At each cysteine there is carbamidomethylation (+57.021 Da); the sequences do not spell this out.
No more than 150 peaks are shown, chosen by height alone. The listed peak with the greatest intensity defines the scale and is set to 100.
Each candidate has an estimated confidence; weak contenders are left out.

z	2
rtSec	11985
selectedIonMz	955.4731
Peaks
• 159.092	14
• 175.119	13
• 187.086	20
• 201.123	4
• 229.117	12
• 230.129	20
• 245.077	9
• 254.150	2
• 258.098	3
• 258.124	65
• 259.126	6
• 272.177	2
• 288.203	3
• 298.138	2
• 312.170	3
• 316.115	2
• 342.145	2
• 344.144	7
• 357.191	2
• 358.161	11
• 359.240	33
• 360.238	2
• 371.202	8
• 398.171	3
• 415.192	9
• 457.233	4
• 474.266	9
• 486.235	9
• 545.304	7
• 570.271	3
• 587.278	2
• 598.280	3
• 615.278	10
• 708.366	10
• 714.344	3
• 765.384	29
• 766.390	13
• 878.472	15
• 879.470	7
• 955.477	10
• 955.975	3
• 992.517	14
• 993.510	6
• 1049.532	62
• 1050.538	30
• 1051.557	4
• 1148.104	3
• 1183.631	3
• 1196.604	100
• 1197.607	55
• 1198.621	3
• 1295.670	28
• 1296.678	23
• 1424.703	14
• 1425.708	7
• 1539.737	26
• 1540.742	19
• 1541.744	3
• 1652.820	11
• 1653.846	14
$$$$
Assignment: AWLDEVFGNLGYADALR
Assignment confidence: 99%
Theoretical neutral mass: 1908.9370 Da
Bonds covered: 15 of 16
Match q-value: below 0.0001
Species: Pseudomonas aeruginosa
Order taken from the database: A1-W2
Peaks accounted for:
y1+ 175.119
y2+ 288.203
y3+ 359.240
y4+ 474.266
y5+ 545.304
y6+ 708.366
y7+ 765.384
y8+ 878.472
y9+ 992.517
y10+ 1049.532
y11+ 1196.604
y12+ 1295.670
y13+ 1424.703
y14+ 1539.737
y15+ 1652.820
b2+ 258.124
b3+ 371.202
b4+ 486.235
b5+ 615.278
b6+ 714.344
y4-NH3+ 457.233
a2+ 230.129
a5+ 587.278
precursor++ 955.477
int. LD-CO 201.123
int. LD 229.117
int. DE 245.077
int. DEV 344.144
int. LDE 358.161
W immonium 159.092
b2+ isotope 259.126
y7+ isotope 766.390
y8+ isotope 879.470
precursor++ isotope 955.975
y10+ isotope 1050.538
y11+ isotope 1197.607
y11+ 2nd isotope 1198.621
y12+ isotope 1296.678
y13+ isotope 1425.708
y14+ isotope 1540.742
y14+ 2nd isotope 1541.744

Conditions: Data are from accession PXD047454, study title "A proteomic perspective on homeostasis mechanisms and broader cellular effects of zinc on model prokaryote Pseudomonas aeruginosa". The material is from Pseudomonas aeruginosa PAO1. Sample conditions: material: cells; medium: M9 minimal medium; time: 16 h (mid-log phase). Proteins were cut into peptides with trypsin. Measurements were performed with Q Exactive as the instrument.